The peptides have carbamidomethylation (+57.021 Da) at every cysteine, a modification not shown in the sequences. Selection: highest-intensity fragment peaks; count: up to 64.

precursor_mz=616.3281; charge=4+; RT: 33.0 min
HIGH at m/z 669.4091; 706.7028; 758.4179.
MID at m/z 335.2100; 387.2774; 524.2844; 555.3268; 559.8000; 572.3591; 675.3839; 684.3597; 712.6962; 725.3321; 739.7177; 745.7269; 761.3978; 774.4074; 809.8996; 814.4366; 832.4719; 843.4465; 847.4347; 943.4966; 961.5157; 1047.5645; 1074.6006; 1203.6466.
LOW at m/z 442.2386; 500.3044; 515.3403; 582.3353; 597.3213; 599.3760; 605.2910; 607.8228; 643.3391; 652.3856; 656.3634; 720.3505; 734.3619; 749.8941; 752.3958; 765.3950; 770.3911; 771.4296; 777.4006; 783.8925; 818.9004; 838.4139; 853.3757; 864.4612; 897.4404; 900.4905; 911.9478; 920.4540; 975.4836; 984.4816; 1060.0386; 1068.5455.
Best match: VQVPAKWNPSKEIEYPGQVLR with an aluminium ion in place of three protons (+23.958 Da); the site is not settled (0.90)
From protein: Oxygen-evolving enhancer protein 2-1, chloroplastic (PSBP1, Q42029)
Organism: Arabidopsis thaliana
Precursor neutral mass: 2461.283 Da
Peak identities: [(335.2100, "y6^2"), (387.2774, "y3"), (515.3403, "y4"), (555.3268, "y5-NH3"), (572.3591, "y5"), (597.3213, "int(PAKWN)"), (605.2910, "y10-H2O^2"), (652.3856, "y6-NH3"), (669.4091, "y6"), (712.6962, "y18^3"), (745.7269, "y19^3"), (761.3978, "y13-H2O^2"), (770.3911, "y13^2"), (818.9004, "y14-NH3^2"), (832.4719, "y7"), (897.4404, "b15^2"), (911.9478, "y15-NH3^2"), (920.4540, "y15^2"), (943.4966, "y8-H2O"), (961.5157, "y8"), (975.4836, "y16-H2O^2"), (984.4816, "y16^2"), (1060.0386, "y18-NH3^2"), (1068.5455, "y18^2"), (1074.6006, "y9")]

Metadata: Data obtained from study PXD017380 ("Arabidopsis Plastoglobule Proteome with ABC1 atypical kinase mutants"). Sample origin: Arabidopsis thaliana. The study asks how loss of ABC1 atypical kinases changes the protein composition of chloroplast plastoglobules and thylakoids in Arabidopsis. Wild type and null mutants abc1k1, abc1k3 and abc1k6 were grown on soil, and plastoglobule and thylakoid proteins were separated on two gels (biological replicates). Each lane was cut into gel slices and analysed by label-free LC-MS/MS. Conditions of this sample: strain: Col-0; time: 2.5 weeks growth; medium: soil, 16 hour photoperiod. Enzymatic digestion was performed using trypsin. Note that the instrument was Q Exactive.